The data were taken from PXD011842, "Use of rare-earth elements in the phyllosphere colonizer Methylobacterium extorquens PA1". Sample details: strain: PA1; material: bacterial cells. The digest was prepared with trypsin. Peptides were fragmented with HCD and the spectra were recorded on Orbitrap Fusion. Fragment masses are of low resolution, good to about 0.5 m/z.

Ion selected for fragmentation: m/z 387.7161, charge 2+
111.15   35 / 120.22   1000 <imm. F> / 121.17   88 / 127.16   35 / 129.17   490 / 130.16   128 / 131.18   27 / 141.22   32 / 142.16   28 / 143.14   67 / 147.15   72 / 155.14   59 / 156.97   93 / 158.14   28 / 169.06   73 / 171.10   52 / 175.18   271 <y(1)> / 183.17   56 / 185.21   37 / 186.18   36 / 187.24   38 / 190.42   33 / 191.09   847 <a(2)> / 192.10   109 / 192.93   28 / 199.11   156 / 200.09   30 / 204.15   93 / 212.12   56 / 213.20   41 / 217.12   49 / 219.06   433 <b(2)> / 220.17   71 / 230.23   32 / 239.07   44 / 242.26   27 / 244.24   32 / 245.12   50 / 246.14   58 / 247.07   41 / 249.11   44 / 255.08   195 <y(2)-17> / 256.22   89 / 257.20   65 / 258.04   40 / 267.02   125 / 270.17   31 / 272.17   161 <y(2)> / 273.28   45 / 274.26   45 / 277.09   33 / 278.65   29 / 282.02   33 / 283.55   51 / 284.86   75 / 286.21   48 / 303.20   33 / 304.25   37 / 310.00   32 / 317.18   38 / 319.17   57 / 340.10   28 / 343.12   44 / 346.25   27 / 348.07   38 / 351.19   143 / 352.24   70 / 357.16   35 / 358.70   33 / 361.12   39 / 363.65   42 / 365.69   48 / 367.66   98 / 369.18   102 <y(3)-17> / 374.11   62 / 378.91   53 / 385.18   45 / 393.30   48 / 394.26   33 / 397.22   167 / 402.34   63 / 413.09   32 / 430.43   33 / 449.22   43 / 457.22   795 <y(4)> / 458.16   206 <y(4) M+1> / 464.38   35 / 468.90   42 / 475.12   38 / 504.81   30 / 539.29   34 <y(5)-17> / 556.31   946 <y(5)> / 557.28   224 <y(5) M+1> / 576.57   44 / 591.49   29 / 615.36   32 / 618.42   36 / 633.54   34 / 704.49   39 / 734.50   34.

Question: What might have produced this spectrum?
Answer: AFVANPR
Conf.: probable, 95%

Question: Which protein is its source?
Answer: ABC transporter ATP-binding protein (KEC54_01415, A0AAX3WFJ8), residues 141 to 147; the same sequence is also encoded elsewhere (other genes: 2).